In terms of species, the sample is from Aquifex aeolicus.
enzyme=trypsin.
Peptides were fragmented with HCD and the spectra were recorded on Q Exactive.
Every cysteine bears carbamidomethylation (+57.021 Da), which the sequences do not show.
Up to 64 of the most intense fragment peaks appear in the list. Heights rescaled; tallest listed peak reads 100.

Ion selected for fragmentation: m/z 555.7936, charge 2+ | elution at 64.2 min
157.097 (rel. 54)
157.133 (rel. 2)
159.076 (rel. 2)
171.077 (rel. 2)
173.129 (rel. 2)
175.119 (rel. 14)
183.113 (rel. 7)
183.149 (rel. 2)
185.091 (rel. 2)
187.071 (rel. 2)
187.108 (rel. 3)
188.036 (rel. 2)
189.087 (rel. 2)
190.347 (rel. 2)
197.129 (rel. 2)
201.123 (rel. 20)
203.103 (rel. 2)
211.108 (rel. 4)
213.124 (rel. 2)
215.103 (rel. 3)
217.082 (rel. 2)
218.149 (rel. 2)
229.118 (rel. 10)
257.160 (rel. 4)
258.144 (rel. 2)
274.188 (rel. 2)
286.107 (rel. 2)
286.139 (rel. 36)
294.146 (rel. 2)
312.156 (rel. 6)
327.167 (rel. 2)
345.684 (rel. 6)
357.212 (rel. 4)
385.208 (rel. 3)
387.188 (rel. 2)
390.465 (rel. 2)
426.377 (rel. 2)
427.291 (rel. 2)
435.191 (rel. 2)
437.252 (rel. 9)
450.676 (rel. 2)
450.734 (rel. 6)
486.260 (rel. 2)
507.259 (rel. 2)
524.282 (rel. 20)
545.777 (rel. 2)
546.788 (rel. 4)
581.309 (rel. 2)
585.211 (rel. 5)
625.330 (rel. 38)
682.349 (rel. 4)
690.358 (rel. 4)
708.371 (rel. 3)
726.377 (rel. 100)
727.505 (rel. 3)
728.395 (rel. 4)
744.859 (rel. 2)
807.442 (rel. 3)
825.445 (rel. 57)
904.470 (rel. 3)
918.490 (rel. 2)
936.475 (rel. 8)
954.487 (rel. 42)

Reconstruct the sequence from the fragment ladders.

For precursor m/z 555.7936 and charge 2+: neutral mass 1109.573 Da.

Beginning at water plus a proton (19.018), read the y ions from the C-terminus:
y1 175.119: +156.101 = R
y2 274.188: +99.069 = V
y3 437.252: +163.064 = Y
y4 524.282: +87.030 = S
y5 625.330: +101.048 = T
y6 726.377: +101.047 = T
y7 825.445: +99.068 = V
y8 954.487: +129.042 = E
The last y ion falls 156.09 short of MH+, which corresponds to a gap consistent with R, or G + V

b ions in order from the N-terminus, measured from a proton (1.007):
b? 157.097: +156.090 = a gap consistent with R, or G + V
b? 286.139: +129.042 = E
b? 385.208: +99.069 = V
b? 486.260: +101.052 = T
b? 936.475: +450.215 = a stretch of undetermined residues
Remaining mass between the last b ion and MH+ - H2O: 156.09 = R

That gives [156.090]EVTTSYVR; these steps do not settle the rest.

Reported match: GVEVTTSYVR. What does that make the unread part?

Gap 156.090 -> GV (156.090)
Whole peptide: calculated 1109.572 Da, measured 1109.573.

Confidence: 0.99
Marked peaks:
b2 157.097
internal-TS-18 171.077
internal-VT-28 173.129
y1 175.119
internal-VT-18 183.113
internal-TT-18 185.091
internal-TS 189.087
internal-VT 201.123
internal-TT 203.103
internal-VE-18 211.108
internal-VE 229.118
y2-17 257.160
a3 258.144
y2 274.188
b3 286.139
a4 357.212
b4 385.208
y3 437.252
b5 486.260
y4-17 507.259
y4 524.282
prec-18^2+ 546.788
y5 625.330
y6-18 708.371
y6 726.377
y7-18 807.442
y7 825.445
b9 936.475
y8 954.487